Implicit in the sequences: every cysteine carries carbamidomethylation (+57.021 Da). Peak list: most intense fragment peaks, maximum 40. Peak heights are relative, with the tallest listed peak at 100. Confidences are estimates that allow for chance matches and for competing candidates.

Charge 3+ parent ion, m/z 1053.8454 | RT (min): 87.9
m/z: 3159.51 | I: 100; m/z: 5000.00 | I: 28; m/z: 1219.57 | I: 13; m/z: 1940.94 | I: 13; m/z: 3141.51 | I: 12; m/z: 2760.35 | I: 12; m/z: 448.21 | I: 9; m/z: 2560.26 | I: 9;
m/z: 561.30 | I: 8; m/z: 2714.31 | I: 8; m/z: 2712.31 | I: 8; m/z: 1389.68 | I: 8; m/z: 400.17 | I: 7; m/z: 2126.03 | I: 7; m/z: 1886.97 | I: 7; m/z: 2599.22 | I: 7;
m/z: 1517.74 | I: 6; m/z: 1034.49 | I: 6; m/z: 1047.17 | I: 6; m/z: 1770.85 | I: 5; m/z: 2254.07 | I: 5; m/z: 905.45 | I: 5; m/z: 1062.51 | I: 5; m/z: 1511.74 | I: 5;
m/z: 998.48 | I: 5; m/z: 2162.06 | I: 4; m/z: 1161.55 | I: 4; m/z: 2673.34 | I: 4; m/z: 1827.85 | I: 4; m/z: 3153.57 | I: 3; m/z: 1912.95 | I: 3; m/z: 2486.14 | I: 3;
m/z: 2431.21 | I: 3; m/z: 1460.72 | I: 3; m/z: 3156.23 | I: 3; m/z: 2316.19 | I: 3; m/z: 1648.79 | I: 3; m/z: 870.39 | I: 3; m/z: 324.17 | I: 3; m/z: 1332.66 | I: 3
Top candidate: GGPGMPEMLKPTAMIMGAGLGQECALITDGR 0.90
Molecular formula: C132H223N37O42S5
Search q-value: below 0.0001
Residues the ladder does not order: G1-M5, P6-L9, P11-I15, G21-Q22, C24-A25, T28-R31
Fragment annotation: 400.17 is b(5); 448.21 is y(4); 561.30 is y(5); 870.39 is b(9); 905.45 is y(8); 998.48 is b(10); 1034.49 is y(9); 1219.57 is y(11); 1332.66 is y(12); 1389.68 is y(13); 1460.72 is y(14); 1511.74 is b(15); 1517.74 is y(15); 1770.85 is b(18); 1827.85 is b(19); 1912.95 is a(20); 1940.94 is b(20); 2126.03 is b(22); 2162.06 is y(21); 2486.14 is b(25); 2599.22 is b(26); 2712.31 is b(27); 2760.35 is y(26); 3159.51 is precursor
Likely interfering peptide: SITNAIEDGCVIPGGGAFEIVAHQALTQYK, charge 3, m/z 1053.86; its peaks: 1886.97 is y(18); 2316.19 is y(22); 2431.21 is y(23); 2560.26 is y(24); 2673.34 is y(25)

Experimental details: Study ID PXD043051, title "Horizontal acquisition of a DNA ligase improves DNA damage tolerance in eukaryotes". The biological source of the sample is Adineta vaga. Sample conditions: material: whole animal soluble protein extract. The enzyme used for digestion was trypsin. MS/MS acquired on timsTOF Pro.